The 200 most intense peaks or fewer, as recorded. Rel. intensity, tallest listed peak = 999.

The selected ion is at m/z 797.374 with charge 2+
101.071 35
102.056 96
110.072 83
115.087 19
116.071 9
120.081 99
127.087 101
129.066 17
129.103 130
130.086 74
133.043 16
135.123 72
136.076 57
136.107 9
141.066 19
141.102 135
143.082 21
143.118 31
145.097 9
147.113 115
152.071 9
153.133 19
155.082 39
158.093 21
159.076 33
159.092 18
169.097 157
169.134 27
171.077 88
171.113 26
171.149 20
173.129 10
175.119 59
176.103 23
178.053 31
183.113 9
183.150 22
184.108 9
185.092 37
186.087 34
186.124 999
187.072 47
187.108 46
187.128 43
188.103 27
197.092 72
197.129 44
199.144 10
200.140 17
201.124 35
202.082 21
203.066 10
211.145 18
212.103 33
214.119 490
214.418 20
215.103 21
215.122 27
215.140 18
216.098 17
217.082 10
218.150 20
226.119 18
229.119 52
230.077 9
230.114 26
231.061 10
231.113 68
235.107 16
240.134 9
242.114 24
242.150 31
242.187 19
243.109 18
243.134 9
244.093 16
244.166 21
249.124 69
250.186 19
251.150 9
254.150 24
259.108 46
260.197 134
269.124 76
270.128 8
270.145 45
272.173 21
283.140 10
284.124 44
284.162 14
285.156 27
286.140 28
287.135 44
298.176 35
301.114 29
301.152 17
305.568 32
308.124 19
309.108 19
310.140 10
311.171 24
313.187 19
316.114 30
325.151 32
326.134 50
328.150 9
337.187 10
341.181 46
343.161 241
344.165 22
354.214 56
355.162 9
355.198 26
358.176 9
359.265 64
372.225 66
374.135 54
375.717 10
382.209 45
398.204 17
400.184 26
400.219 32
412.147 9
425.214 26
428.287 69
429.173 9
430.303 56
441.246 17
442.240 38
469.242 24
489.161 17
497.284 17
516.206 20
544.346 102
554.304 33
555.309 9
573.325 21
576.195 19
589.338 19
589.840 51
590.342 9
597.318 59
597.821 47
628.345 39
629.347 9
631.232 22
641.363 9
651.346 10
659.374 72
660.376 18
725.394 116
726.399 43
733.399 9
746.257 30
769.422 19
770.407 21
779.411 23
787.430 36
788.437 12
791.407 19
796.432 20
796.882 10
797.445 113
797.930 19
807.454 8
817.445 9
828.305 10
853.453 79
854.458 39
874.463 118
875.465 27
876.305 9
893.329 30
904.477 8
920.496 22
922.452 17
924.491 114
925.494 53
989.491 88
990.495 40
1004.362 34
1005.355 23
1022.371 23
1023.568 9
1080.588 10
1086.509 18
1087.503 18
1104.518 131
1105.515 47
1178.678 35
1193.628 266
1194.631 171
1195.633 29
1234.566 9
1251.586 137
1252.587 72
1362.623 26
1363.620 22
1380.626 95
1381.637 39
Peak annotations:
y1 +K 147.113
y2 +L 260.197
y3 +V 359.265
y4 +A 430.303
y5 +N 544.346
y6 +D 659.374
y7 +Q 787.430
y8 +S 874.463
y9 +D 989.491
y10 +D 1104.518
y11 +F 1251.586
y12 +E 1380.626
b2 +NV 214.119
b3 +E 343.161
y1-H2O 129.103
y1-NH3 130.086
y2-H2O 242.187
y6-H2O 641.363
y7-H2O 769.422
y7-NH3 770.407
y10-H2O 1086.509
y11-NH3 1234.566
y12-H2O 1362.623
b2-NH3 197.092
b3-H2O 325.151
b3-NH3 326.134
a2 186.124
AV-CO internal 143.118
NA-CO internal 158.093
AV internal 171.113
NA internal 186.087
SQ-CO internal 188.103
VE-CO internal 201.124
DN-CO internal 202.082
DS internal 203.066
SQ internal 216.098
VE internal 229.119
DN internal 230.077
DD internal 231.061
QD internal 244.093
NAV internal 285.156
DNA internal 301.114
DNAV internal 400.184
QDNA internal 429.173
Q immonium 101.071
E immonium 102.056
F immonium 120.081
a2 isotope 187.128
b2 isotope 215.122
b3 isotope 344.165
y6 isotope 660.376
y7 isotope 788.437
y8 isotope 875.465
y9 isotope 990.495
y10 isotope 1105.515
y11 isotope 1252.587
y12-H2O isotope 1363.620
y12 isotope 1381.637
Top hit: NVEFDDSQDNAVLK
Est. probability: 99%
Modifications: none
Molecular formula: C67H104N18O27
Calculated monoisotopic mass: 1592.7318 Da
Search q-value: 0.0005
Observed mass: 1592.733 Da

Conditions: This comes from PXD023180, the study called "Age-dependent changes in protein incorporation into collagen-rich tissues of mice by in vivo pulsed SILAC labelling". In terms of species, the sample is from Mus musculus. Recorded for this sample: treatment: pulsed SILAC heavy lysine diet. Protease: trypsin. Dissociation method: HCD.